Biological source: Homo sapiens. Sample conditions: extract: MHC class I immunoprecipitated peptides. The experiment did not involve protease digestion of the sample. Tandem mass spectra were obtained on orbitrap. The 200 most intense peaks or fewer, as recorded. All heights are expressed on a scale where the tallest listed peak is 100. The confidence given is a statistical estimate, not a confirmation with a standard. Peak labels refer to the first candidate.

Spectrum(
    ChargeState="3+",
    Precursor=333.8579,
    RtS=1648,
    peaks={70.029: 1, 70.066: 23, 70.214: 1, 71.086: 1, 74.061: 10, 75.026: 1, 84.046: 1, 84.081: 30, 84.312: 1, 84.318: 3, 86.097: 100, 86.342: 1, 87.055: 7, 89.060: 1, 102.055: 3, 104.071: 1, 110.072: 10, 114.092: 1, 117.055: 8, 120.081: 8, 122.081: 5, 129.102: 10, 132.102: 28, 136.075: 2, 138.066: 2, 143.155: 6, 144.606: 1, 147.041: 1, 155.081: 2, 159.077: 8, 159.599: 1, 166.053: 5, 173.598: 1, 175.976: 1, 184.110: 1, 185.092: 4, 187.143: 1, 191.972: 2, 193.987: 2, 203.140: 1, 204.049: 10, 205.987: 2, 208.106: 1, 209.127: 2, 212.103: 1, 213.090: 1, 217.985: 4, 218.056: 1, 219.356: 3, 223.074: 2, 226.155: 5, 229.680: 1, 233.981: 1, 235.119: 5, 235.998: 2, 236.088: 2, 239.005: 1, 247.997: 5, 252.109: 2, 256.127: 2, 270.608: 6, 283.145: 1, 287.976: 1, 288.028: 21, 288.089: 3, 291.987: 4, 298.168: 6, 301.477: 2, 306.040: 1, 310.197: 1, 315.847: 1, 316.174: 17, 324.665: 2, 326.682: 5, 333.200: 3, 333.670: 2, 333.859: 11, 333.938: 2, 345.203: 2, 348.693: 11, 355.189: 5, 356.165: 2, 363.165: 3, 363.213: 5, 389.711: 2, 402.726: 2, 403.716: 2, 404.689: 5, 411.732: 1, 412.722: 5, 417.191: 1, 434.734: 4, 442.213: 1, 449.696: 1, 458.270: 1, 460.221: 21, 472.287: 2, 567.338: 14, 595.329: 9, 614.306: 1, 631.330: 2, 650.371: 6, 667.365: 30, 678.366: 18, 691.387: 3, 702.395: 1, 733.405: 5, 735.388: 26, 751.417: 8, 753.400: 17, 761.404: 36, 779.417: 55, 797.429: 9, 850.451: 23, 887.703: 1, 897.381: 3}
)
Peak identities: y(1) +L at 132.102; y(2) +A at 203.140; b(4) at 458.270; b(5) +H at 595.329; b(5)++ at 298.168; b(6)++ +T at 348.693; b(7) +T at 797.429; b(8)++ +A at 434.734; y(1)-H2O at 114.092; b(6)-H2O at 678.366; b(7)-H2O at 779.417; b(8)-H2O at 850.451; a(2) at 187.143; a(5) at 567.338; precursor+++ at 333.859; Imm-T at 74.061; Imm-L/I at 86.097; Imm-H at 110.072
Putative peptide: ITRSHTTAL (98%)
Modifications: none; Monoisotopic mass: 998.5509 Da; Error: +1.0 ppm; Share of listed intensity explained: 40%; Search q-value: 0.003; Protein: Outer kinetochore KNL1 complex subunit KNL1 (KNL1, Q8NG31); Precursor neutral mass: 998.552 Da